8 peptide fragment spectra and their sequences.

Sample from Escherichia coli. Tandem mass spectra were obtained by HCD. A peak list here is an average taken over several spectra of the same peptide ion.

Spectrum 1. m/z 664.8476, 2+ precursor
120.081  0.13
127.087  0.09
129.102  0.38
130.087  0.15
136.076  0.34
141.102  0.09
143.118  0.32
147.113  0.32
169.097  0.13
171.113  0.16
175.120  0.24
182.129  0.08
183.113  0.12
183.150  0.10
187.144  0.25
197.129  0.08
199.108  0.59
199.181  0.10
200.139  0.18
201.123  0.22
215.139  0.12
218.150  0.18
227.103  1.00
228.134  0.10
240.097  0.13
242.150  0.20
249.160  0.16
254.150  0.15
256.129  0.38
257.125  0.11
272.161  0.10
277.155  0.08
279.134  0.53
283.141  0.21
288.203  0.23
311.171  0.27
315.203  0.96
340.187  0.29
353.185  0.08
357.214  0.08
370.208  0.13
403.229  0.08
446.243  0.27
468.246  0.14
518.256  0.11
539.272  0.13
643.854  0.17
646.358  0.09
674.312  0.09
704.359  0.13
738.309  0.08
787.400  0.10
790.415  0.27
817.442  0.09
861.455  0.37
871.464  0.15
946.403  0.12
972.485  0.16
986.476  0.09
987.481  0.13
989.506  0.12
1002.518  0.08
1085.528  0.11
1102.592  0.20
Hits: {"PELQAGSSIMPAK": "99%"}
Mods: none | From protein: Aspartate ammonia-lyase (aspA, P0AC38)
Peaks accounted for:
120.081  0.13 unknown
127.087  0.09 unknown
129.102  0.38 y(1)-H2O
130.087  0.15 y(1)-NH3
136.076  0.34 unknown
141.102  0.09 internal-PA-CO
143.118  0.32 unknown
147.113  0.32 y(1)
169.097  0.13 internal-PA
171.113  0.16 unknown
175.120  0.24 unknown
182.129  0.08 unknown
183.113  0.12 unknown
183.150  0.10 unknown
187.144  0.25 unknown
197.129  0.08 unknown
199.108  0.59 a(2)
199.181  0.10 unknown
200.139  0.18 y(2)-H2O
201.123  0.22 y(2)-NH3
215.139  0.12 unknown
218.150  0.18 y(2)
227.103  1.00 b(2)
228.134  0.10 unknown
240.097  0.13 unknown
242.150  0.20 internal-LQ
249.160  0.16 unknown
254.150  0.15 unknown
256.129  0.38 unknown
257.125  0.11 internal-QAG
272.161  0.10 unknown
277.155  0.08 unknown
279.134  0.53 unknown
283.141  0.21 unknown
288.203  0.23 unknown
311.171  0.27 unknown
315.203  0.96 y(3)
340.187  0.29 b(3)
353.185  0.08 unknown
357.214  0.08 unknown
370.208  0.13 internal-LQAG
403.229  0.08 unknown
446.243  0.27 y(4)
468.246  0.14 b(4)
518.256  0.11 unknown
539.272  0.13 unknown
643.854  0.17 unknown
646.358  0.09 y(6)
674.312  0.09 unknown
704.359  0.13 unknown
738.309  0.08 unknown
787.400  0.10 unknown
790.415  0.27 y(8)
817.442  0.09 unknown
861.455  0.37 y(9)
871.464  0.15 unknown
946.403  0.12 unknown
972.485  0.16 y(10)-NH3
986.476  0.09 unknown
987.481  0.13 unknown
989.506  0.12 y(10)
1002.518  0.08 unknown
1085.528  0.11 unknown
1102.592  0.20 y(11)

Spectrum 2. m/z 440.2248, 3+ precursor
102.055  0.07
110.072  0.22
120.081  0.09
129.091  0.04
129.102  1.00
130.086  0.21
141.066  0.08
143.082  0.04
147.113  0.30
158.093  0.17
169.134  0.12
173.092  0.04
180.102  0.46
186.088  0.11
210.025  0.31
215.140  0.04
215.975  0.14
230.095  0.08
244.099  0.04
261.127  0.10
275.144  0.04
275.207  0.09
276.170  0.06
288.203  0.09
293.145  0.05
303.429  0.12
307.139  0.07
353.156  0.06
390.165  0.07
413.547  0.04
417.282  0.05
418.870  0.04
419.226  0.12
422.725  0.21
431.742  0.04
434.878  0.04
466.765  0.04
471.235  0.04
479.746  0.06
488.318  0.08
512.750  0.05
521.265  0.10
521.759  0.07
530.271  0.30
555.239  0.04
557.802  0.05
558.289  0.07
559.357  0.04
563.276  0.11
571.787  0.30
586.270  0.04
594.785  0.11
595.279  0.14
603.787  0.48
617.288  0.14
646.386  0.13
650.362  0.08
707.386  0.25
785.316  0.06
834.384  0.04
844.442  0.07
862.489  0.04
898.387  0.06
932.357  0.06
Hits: {"N[Deamidated]AEAASQSAAAAKK": "98%"}
Mods: deamidation on N1
Peaks accounted for:
102.055  0.07 E immonium
110.072  0.22 unknown
120.081  0.09 unknown
129.091  0.04 unknown
129.102  1.00 y(1)-H2O
130.086  0.21 y(1)-NH3
141.066  0.08 unknown
143.082  0.04 unknown
147.113  0.30 y(1)
158.093  0.17 unknown
169.134  0.12 unknown
173.092  0.04 unknown
180.102  0.46 unknown
186.088  0.11 unknown
210.025  0.31 unknown
215.140  0.04 unknown
215.975  0.14 unknown
230.095  0.08 unknown
244.099  0.04 unknown
261.127  0.10 unknown
275.144  0.04 unknown
275.207  0.09 y(2)
276.170  0.06 unknown
288.203  0.09 unknown
293.145  0.05 unknown
303.429  0.12 unknown
307.139  0.07 unknown
353.156  0.06 unknown
390.165  0.07 unknown
413.547  0.04 unknown
417.282  0.05 y(4)
418.870  0.04 unknown
419.226  0.12 unknown
422.725  0.21 y(9)-NH3++
431.742  0.04 unknown
434.878  0.04 unknown
466.765  0.04 y(10)++
471.235  0.04 unknown
479.746  0.06 unknown
488.318  0.08 y(5)
512.750  0.05 unknown
521.265  0.10 unknown
521.759  0.07 unknown
530.271  0.30 unknown
555.239  0.04 unknown
557.802  0.05 y(12)-H2O++
558.289  0.07 y(12)-NH3++
559.357  0.04 y(6)
563.276  0.11 unknown
571.787  0.30 unknown
586.270  0.04 unknown
594.785  0.11 unknown
595.279  0.14 unknown
603.787  0.48 unknown
617.288  0.14 unknown
646.386  0.13 y(7)
650.362  0.08 unknown
707.386  0.25 unknown
785.316  0.06 unknown
834.384  0.04 unknown
844.442  0.07 unknown
862.489  0.04 unknown
898.387  0.06 unknown
932.357  0.06 unknown

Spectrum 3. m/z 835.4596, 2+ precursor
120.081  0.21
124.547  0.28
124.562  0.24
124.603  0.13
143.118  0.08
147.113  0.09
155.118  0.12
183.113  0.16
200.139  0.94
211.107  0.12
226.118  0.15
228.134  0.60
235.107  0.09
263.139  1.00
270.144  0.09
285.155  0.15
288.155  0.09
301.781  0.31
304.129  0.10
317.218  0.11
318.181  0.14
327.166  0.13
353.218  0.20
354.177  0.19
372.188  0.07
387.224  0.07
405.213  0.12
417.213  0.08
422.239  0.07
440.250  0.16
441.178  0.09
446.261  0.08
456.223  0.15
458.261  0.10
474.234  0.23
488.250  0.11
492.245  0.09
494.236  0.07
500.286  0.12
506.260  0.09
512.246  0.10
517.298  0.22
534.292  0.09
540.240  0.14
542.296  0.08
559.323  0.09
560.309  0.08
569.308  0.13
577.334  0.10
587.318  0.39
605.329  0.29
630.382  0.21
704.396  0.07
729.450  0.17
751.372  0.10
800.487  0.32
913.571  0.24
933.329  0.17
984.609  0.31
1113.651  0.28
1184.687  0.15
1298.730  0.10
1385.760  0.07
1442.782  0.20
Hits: {"NLGSNAEALAVIAEAVK": "99%"}
Mods: none | From protein: Enolase (eno, P0A6P9)
Peaks accounted for:
120.081  0.21 unknown
124.547  0.28 unknown
124.562  0.24 unknown
124.603  0.13 unknown
143.118  0.08 unknown
147.113  0.09 y(1)
155.118  0.12 unknown
183.113  0.16 unknown
200.139  0.94 a(2)
211.107  0.12 b(2)-NH3
226.118  0.15 unknown
228.134  0.60 b(2)
235.107  0.09 unknown
263.139  1.00 unknown
270.144  0.09 unknown
285.155  0.15 b(3)
288.155  0.09 unknown
301.781  0.31 unknown
304.129  0.10 unknown
317.218  0.11 y(3)
318.181  0.14 unknown
327.166  0.13 unknown
353.218  0.20 unknown
354.177  0.19 b(4)-H2O
372.188  0.07 b(4)
387.224  0.07 unknown
405.213  0.12 unknown
417.213  0.08 unknown
422.239  0.07 unknown
440.250  0.16 unknown
441.178  0.09 unknown
446.261  0.08 y(4)
456.223  0.15 unknown
458.261  0.10 unknown
474.234  0.23 unknown
488.250  0.11 unknown
492.245  0.09 unknown
494.236  0.07 unknown
500.286  0.12 unknown
506.260  0.09 unknown
512.246  0.10 unknown
517.298  0.22 y(5)
534.292  0.09 unknown
540.240  0.14 b(6)-NH3
542.296  0.08 unknown
559.323  0.09 unknown
560.309  0.08 unknown
569.308  0.13 unknown
577.334  0.10 unknown
587.318  0.39 unknown
605.329  0.29 unknown
630.382  0.21 y(6)
704.396  0.07 unknown
729.450  0.17 y(7)
751.372  0.10 unknown
800.487  0.32 y(8)
913.571  0.24 y(9)
933.329  0.17 unknown
984.609  0.31 y(10)
1113.651  0.28 y(11)
1184.687  0.15 y(12)
1298.730  0.10 y(13)
1385.760  0.07 y(14)
1442.782  0.20 y(15)

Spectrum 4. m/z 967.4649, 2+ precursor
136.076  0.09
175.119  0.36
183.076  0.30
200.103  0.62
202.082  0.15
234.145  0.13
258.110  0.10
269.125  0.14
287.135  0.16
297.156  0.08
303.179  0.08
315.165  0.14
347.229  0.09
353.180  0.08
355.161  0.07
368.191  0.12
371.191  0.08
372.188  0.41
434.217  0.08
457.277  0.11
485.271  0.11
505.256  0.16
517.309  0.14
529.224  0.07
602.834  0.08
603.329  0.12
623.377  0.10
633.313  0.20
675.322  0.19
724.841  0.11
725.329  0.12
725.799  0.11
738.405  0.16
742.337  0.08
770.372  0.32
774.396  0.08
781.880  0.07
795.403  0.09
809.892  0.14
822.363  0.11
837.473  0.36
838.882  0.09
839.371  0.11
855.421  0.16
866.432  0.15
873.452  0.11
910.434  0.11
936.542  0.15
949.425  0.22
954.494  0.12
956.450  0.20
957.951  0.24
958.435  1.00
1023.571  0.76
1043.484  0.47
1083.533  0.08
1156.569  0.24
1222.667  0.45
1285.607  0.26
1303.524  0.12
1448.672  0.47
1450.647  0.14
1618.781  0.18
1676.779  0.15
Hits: {"N[Deamidated]SLGIYELSWHQAMQR": "99%"}
Mods: deamidation on N1 | From protein: D-2-hydroxyglutarate dehydrogenase (ydiJ, P77748)
Peaks accounted for:
136.076  0.09 Y immonium
175.119  0.36 y(1)
183.076  0.30 unknown
200.103  0.62 unknown
202.082  0.15 unknown
234.145  0.13 unknown
258.110  0.10 unknown
269.125  0.14 unknown
287.135  0.16 unknown
297.156  0.08 unknown
303.179  0.08 y(2)
315.165  0.14 unknown
347.229  0.09 unknown
353.180  0.08 unknown
355.161  0.07 b(4)-H2O
368.191  0.12 unknown
371.191  0.08 unknown
372.188  0.41 unknown
434.217  0.08 y(3)
457.277  0.11 unknown
485.271  0.11 unknown
505.256  0.16 y(4)
517.309  0.14 unknown
529.224  0.07 unknown
602.834  0.08 unknown
603.329  0.12 unknown
623.377  0.10 unknown
633.313  0.20 y(5)
675.322  0.19 unknown
724.841  0.11 y(11)++
725.329  0.12 unknown
725.799  0.11 unknown
738.405  0.16 unknown
742.337  0.08 unknown
770.372  0.32 y(6)
774.396  0.08 unknown
781.880  0.07 unknown
795.403  0.09 unknown
809.892  0.14 y(13)++
822.363  0.11 unknown
837.473  0.36 unknown
838.882  0.09 unknown
839.371  0.11 unknown
855.421  0.16 unknown
866.432  0.15 y(14)++
873.452  0.11 unknown
910.434  0.11 unknown
936.542  0.15 unknown
949.425  0.22 unknown
954.494  0.12 unknown
956.450  0.20 y(7)
957.951  0.24 unknown
958.435  1.00 unknown
1023.571  0.76 unknown
1043.484  0.47 y(8)
1083.533  0.08 unknown
1156.569  0.24 y(9)
1222.667  0.45 unknown
1285.607  0.26 y(10)
1303.524  0.12 unknown
1448.672  0.47 y(11)
1450.647  0.14 unknown
1618.781  0.18 y(13)
1676.779  0.15 unknown

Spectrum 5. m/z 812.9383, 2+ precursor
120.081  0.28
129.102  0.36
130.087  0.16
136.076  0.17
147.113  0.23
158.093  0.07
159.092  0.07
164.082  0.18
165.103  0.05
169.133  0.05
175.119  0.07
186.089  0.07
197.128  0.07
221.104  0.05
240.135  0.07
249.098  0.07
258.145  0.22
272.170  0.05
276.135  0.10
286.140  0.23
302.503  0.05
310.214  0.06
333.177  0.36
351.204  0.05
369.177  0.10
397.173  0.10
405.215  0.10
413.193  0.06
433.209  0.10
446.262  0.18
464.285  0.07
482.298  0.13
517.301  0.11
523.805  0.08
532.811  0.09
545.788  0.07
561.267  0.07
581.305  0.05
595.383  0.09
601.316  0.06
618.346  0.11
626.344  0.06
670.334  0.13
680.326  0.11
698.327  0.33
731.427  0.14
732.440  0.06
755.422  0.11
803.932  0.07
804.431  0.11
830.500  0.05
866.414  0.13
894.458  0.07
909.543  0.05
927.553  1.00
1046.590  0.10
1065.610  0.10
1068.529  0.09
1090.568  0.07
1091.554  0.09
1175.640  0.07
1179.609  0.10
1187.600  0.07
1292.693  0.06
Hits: {"N[Deamidated]GLFQHPVLTAIGEK": "99%"}
Mods: deamidation on N1
Peaks accounted for:
120.081  0.28 F immonium
129.102  0.36 y(1)-H2O
130.087  0.16 y(1)-NH3
136.076  0.17 unknown
147.113  0.23 y(1)
158.093  0.07 unknown
159.092  0.07 unknown
164.082  0.18 unknown
165.103  0.05 unknown
169.133  0.05 internal-PV-CO
175.119  0.07 unknown
186.089  0.07 unknown
197.128  0.07 internal-PV
221.104  0.05 unknown
240.135  0.07 unknown
249.098  0.07 unknown
258.145  0.22 a(3)
272.170  0.05 unknown
276.135  0.10 internal-FQ
286.140  0.23 b(3)
302.503  0.05 unknown
310.214  0.06 internal-PVL
333.177  0.36 y(3)
351.204  0.05 unknown
369.177  0.10 unknown
397.173  0.10 unknown
405.215  0.10 a(4)
413.193  0.06 internal-FQH
433.209  0.10 b(4)
446.262  0.18 y(4)
464.285  0.07 y(9)++
482.298  0.13 internal-PVLTA
517.301  0.11 y(5)
523.805  0.08 y(10)-H2O++
532.811  0.09 y(10)++
545.788  0.07 b(10)-H2O++
561.267  0.07 b(5)
581.305  0.05 b(11)-H2O++
595.383  0.09 internal-PVLTAI
601.316  0.06 y(6)-NH3
618.346  0.11 y(6)
626.344  0.06 unknown
670.334  0.13 a(6)
680.326  0.11 unknown
698.327  0.33 b(6)
731.427  0.14 y(7)
732.440  0.06 y(7) isotope
755.422  0.11 y(14)++
803.932  0.07 precursor-H2O++
804.431  0.11 precursor-NH3++
830.500  0.05 y(8)
866.414  0.13 unknown
894.458  0.07 unknown
909.543  0.05 y(9)-H2O
927.553  1.00 y(9)
1046.590  0.10 unknown
1065.610  0.10 unknown
1068.529  0.09 unknown
1090.568  0.07 b(10)-H2O
1091.554  0.09 b(10)-NH3
1175.640  0.07 y(11)-NH3
1179.609  0.10 b(11)
1187.600  0.07 unknown
1292.693  0.06 b(12)

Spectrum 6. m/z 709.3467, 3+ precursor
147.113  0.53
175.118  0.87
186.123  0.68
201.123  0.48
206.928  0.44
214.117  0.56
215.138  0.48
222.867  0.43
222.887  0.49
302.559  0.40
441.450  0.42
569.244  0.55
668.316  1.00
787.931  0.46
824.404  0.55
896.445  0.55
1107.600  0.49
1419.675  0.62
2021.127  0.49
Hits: {"NVESITMVEIDAGVVSFC[Carbamidomethyl]R": "90%"}
Mods: carbamidomethylation on C18 | From protein: Polyamine aminopropyltransferase (speE, P09158)
Peaks accounted for:
147.113  0.53 unknown
175.118  0.87 y(1)
186.123  0.68 a(2)
201.123  0.48 internal-SI
206.928  0.44 unknown
214.117  0.56 b(2)
215.138  0.48 internal-IT
222.867  0.43 unknown
222.887  0.49 unknown
302.559  0.40 unknown
441.450  0.42 unknown
569.244  0.55 y(4)
668.316  1.00 y(5)
787.931  0.46 unknown
824.404  0.55 y(7)
896.445  0.55 unknown
1107.600  0.49 unknown
1419.675  0.62 unknown
2021.127  0.49 unknown

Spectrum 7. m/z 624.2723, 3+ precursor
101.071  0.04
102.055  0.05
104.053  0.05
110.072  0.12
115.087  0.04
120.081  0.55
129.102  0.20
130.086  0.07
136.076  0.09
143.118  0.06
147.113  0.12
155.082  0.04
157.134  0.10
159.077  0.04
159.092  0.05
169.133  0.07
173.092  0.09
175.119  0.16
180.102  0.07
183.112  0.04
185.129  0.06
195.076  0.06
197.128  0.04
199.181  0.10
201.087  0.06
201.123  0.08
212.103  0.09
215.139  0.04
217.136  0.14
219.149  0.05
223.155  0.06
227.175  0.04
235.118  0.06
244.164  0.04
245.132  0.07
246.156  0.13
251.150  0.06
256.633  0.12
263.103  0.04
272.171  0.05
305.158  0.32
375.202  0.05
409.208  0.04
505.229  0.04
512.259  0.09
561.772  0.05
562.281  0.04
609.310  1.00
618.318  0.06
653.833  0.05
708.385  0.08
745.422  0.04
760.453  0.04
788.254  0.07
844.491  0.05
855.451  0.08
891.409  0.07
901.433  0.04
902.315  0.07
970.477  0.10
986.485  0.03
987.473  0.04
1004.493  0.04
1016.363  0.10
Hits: {"NPDEGC[Carbamidomethyl]DLDFVPHEAR": "99%"}
Mods: carbamidomethylation on C6 | From protein: 3-oxoacyl-[acyl-carrier-protein] synthase 2 (fabF, P0AAI5)
Peaks accounted for:
101.071  0.04 unknown
102.055  0.05 E immonium
104.053  0.05 unknown
110.072  0.12 H immonium
115.087  0.04 unknown
120.081  0.55 F immonium
129.102  0.20 unknown
130.086  0.07 unknown
136.076  0.09 unknown
143.118  0.06 unknown
147.113  0.12 unknown
155.082  0.04 unknown
157.134  0.10 unknown
159.077  0.04 unknown
159.092  0.05 unknown
169.133  0.07 internal-VP-CO
173.092  0.09 internal-EA-CO
175.119  0.16 y(1)
180.102  0.07 unknown
183.112  0.04 unknown
185.129  0.06 unknown
195.076  0.06 b(2)-NH3
197.128  0.04 internal-VP
199.181  0.10 unknown
201.087  0.06 internal-EA
201.123  0.08 unknown
212.103  0.09 b(2)
215.139  0.04 unknown
217.136  0.14 unknown
219.149  0.05 unknown
223.155  0.06 unknown
227.175  0.04 unknown
235.118  0.06 internal-PH
244.164  0.04 unknown
245.132  0.07 unknown
246.156  0.13 y(2)
251.150  0.06 unknown
256.633  0.12 y(4)++
263.103  0.04 internal-DF
272.171  0.05 unknown
305.158  0.32 y(5)++
375.202  0.05 y(3)
409.208  0.04 unknown
505.229  0.04 unknown
512.259  0.09 y(4)
561.772  0.05 unknown
562.281  0.04 unknown
609.310  1.00 y(5)
618.318  0.06 unknown
653.833  0.05 unknown
708.385  0.08 y(6)
745.422  0.04 unknown
760.453  0.04 unknown
788.254  0.07 b(7)
844.491  0.05 unknown
855.451  0.08 y(7)
891.409  0.07 unknown
901.433  0.04 unknown
902.315  0.07 unknown
970.477  0.10 y(8)
986.485  0.03 unknown
987.473  0.04 unknown
1004.493  0.04 unknown
1016.363  0.10 b(9)

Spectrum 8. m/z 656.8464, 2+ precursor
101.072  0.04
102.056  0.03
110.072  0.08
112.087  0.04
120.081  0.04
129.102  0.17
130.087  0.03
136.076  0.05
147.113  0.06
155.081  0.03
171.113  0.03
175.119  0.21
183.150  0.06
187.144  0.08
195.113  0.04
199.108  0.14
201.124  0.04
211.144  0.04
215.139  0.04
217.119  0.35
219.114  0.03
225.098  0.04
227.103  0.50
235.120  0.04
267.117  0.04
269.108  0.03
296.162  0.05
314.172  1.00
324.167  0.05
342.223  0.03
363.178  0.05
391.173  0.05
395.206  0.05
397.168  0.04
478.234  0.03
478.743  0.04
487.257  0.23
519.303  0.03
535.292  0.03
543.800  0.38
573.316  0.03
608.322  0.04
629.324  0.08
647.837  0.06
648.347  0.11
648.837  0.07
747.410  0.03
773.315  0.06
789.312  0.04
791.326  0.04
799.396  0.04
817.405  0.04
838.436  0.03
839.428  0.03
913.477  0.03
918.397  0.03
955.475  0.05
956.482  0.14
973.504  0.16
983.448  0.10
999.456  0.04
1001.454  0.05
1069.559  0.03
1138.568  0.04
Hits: {"PELPEVETSRR": "99%"}
Mods: none | From protein: Formamidopyrimidine-DNA glycosylase (mutM, P05523)
Peaks accounted for:
101.072  0.04 unknown
102.056  0.03 E immonium
110.072  0.08 unknown
112.087  0.04 R-NH3 immonium
120.081  0.04 unknown
129.102  0.17 unknown
130.087  0.03 unknown
136.076  0.05 unknown
147.113  0.06 unknown
155.081  0.03 unknown
171.113  0.03 unknown
175.119  0.21 y(1)
183.150  0.06 unknown
187.144  0.08 unknown
195.113  0.04 unknown
199.108  0.14 a(2)
201.124  0.04 unknown
211.144  0.04 unknown
215.139  0.04 unknown
217.119  0.35 unknown
219.114  0.03 unknown
225.098  0.04 unknown
227.103  0.50 b(2)
235.120  0.04 unknown
267.117  0.04 unknown
269.108  0.03 unknown
296.162  0.05 unknown
314.172  1.00 unknown
324.167  0.05 unknown
342.223  0.03 unknown
363.178  0.05 unknown
391.173  0.05 unknown
395.206  0.05 unknown
397.168  0.04 unknown
478.234  0.03 unknown
478.743  0.04 y(8)-NH3++
487.257  0.23 y(8)++
519.303  0.03 y(4)
535.292  0.03 y(9)-NH3++
543.800  0.38 y(9)++
573.316  0.03 unknown
608.322  0.04 y(10)++
629.324  0.08 unknown
647.837  0.06 precursor-H2O++
648.347  0.11 y(5)
648.837  0.07 unknown
747.410  0.03 y(6)
773.315  0.06 unknown
789.312  0.04 unknown
791.326  0.04 unknown
799.396  0.04 unknown
817.405  0.04 unknown
838.436  0.03 unknown
839.428  0.03 unknown
913.477  0.03 unknown
918.397  0.03 unknown
955.475  0.05 unknown
956.482  0.14 y(8)-NH3
973.504  0.16 y(8)
983.448  0.10 unknown
999.456  0.04 unknown
1001.454  0.05 unknown
1069.559  0.03 y(9)-NH3
1138.568  0.04 b(10)